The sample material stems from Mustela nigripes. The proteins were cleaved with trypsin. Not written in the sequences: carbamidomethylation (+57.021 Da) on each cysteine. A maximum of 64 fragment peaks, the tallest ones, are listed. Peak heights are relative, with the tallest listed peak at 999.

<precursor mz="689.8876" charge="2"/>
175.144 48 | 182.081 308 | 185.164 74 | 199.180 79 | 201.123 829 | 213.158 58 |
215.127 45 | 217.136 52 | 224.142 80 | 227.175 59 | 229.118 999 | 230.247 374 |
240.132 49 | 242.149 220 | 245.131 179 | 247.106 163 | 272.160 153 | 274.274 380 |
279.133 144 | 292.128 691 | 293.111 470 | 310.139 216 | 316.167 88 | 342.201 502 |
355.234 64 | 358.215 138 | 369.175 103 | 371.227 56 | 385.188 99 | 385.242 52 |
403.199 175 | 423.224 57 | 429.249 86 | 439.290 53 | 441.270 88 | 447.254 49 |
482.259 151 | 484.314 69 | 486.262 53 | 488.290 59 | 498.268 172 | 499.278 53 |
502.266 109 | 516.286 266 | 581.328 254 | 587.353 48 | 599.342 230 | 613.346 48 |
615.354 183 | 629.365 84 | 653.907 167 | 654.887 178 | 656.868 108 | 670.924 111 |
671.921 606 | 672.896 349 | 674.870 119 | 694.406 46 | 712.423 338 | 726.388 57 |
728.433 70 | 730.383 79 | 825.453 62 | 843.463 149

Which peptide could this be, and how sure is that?
DLIVSALMLIQY - near certain, 99%

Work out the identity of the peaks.
182.081 y1 | 201.123 a2 | 229.118 b2 | 272.160 int. SAL | 292.128 y2-H2O | 293.111 y2-NH3 | 310.139 y2 | 316.167 int. ALM | 342.201 b3 | 355.234 int. LIQ | 358.215 int. LML | 371.227 int. IVSA | 403.199 int. SALM | 423.224 y3 | 429.249 int. ALML | 441.270 b4 | 581.328 b6-H2O | 599.342 b6 | 694.406 b7-H2O | 712.423 b7 | 825.453 b8-H2O | 843.463 b8

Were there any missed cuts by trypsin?
Count: 0.